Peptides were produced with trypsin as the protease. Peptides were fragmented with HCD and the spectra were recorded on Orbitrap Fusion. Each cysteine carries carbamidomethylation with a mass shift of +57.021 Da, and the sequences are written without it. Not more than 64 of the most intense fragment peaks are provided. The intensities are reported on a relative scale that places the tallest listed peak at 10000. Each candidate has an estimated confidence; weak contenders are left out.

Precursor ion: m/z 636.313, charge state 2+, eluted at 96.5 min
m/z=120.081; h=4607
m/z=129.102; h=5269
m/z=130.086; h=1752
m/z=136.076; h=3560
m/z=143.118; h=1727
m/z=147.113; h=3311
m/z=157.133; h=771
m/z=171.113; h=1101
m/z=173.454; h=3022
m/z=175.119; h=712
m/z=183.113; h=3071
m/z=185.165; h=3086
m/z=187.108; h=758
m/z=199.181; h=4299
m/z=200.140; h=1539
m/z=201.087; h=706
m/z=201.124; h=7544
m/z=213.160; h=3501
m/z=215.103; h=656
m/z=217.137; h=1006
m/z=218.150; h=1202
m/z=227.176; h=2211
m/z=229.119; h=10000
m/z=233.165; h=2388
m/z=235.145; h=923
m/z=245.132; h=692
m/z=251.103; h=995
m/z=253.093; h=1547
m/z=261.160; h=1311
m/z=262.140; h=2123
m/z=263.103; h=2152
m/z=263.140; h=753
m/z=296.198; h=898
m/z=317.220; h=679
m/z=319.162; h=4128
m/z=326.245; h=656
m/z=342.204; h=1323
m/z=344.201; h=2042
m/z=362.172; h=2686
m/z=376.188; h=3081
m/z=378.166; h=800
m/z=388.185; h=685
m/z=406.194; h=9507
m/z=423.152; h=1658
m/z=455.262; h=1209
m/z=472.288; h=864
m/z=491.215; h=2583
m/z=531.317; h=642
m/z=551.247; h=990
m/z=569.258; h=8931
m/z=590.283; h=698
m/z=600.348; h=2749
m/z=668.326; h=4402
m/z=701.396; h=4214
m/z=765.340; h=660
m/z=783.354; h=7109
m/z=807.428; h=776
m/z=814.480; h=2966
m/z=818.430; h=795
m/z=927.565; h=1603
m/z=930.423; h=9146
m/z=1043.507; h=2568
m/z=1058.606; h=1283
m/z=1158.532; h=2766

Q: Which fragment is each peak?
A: y1 +K (147.113), y2 +D (262.140), y3 +G (319.162), y4 +S (406.194), y5 +Y (569.258), y6 +V (668.326), y7 +D (783.354), y8 +F (930.423), y9 +I (1043.507), y10 +D (1158.532), b2 +ID (229.119), b3 +I (342.204), y1-H2O (129.102), y1-NH3 (130.086), y4-H2O (388.185), y5-H2O (551.247), y7-H2O (765.340), a2 (201.124), DV-CO internal (187.108), DV internal (215.103), IF-CO internal (233.165), VY-CO internal (235.145), YS internal (251.103), IF internal (261.160), FD internal (263.103), VY internal (263.140), FDV internal (362.172), DIF internal (376.188), DVY internal (378.166), YSGD internal (423.152), DIFD internal (491.215), imm(F) (120.081), imm(Y) (136.076)

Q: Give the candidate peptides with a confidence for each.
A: IDIFDVYSGDK
P(correct): 99%
Close rivals: none
Apparently also in the isolation window: LVMLLTGAPSIR (2+, m/z 635.88): y1 (175.119), b2 (213.160), b3 (344.201), y4 (472.288), y6 (600.348), y7 (701.396), y8 (814.480), y9 (927.565), y10 (1058.606)